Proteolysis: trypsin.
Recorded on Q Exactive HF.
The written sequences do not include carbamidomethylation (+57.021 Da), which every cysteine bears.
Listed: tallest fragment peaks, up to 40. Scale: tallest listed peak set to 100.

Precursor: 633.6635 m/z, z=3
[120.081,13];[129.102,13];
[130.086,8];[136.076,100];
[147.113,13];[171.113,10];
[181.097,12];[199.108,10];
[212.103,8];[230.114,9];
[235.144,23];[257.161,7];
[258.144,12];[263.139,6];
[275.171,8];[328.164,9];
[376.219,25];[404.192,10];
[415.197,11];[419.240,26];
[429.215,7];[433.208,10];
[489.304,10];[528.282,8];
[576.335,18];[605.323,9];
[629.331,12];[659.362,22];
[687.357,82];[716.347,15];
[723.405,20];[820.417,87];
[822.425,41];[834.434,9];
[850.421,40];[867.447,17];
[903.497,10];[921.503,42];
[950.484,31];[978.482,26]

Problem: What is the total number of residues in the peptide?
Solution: 17 residues in total.

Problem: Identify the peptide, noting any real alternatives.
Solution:
1. YVRPGGGYQPTFSLTQK | 0.99

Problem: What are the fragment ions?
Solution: imm. F 120.081 | y1-H2O 129.102 | y1-NH3 130.086 | imm. Y 136.076 | y1 147.113 | int. PT-CO 171.113 | int. PT-H2O 181.097 | int. PT 199.108 | int. PGG 212.103 | int. TQ 230.114 | a2 235.144 | y2-H2O 257.161 | y2-NH3 258.144 | b2 263.139 | y2 275.171 | y3 376.219 | b3 419.240 | int. PTFS 433.208 | y4 489.304 | y5 576.335 | a7 659.362 | b7 687.357 | y6 723.405 | a8 822.425 | b8 850.421 | y8-H2O 903.497 | y8 921.503 | a9 950.484 | b9 978.482

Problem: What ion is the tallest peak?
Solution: The ion at m/z 136.076 is imm. Y, corresponding to the immonium ion of tyrosine.

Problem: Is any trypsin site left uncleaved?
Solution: It has none.